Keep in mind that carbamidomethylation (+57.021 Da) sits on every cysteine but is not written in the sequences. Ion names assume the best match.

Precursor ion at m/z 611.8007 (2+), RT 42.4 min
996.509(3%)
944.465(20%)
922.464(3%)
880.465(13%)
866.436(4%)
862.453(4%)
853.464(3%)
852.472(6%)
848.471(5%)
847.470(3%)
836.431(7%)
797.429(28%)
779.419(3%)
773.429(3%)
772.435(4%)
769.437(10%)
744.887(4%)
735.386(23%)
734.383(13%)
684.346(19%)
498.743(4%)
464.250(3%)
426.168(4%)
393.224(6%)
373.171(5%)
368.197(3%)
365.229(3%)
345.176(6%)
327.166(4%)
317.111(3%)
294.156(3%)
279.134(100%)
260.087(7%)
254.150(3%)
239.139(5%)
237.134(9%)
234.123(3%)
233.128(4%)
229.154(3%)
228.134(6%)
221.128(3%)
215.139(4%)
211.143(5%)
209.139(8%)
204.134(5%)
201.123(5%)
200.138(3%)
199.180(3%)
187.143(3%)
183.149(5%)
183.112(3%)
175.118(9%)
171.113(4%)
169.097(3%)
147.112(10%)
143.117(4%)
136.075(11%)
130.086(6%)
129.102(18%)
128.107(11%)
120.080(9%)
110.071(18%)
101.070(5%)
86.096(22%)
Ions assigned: 86.096 imm L/I | 110.071 imm H | 120.080 imm F | 136.075 imm Y | 143.117 internal GL-28 | 171.113 internal GL | 209.139 a2 | 237.134 b2 | 279.134 y2 | 294.156 b3 | 365.229 a4 | 393.224 b4 | 426.168 y3 | 684.346 b7 | 769.437 a8 | 779.419 b8-18 | 797.429 b8 | 880.465 b9-64 | 922.464 y9-64 | 944.465 b9
First choice: HVGVSFGLM[Oxidation]PY
ID confidence: almost certain, 99%
Lower-ranked matches: none found
Mods: oxidation on M9 | Molecular formula: C57H83N13O15S | Mass error: +1.3 ppm | Share of listed intensity explained: 55% | Backbone bonds with an ion: 6 of 10 | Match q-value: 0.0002 | Termini: one end was not made by the enzyme

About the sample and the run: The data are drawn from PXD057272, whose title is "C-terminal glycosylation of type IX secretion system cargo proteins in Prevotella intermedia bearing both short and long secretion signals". Source species: Prevotella intermedia ATCC 25611 = DSM 20706. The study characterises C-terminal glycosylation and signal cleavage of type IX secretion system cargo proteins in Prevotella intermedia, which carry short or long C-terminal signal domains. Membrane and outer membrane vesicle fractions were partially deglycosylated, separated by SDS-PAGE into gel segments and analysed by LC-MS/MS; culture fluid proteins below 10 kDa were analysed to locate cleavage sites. Sample conditions: strain: ATCC 25611; medium: brain-heart infusion and tryptic soy broth with hemin, vitamin K and cysteine; time: 24 h growth. The digestion used trypsin. Measured on Orbitrap Fusion Lumos.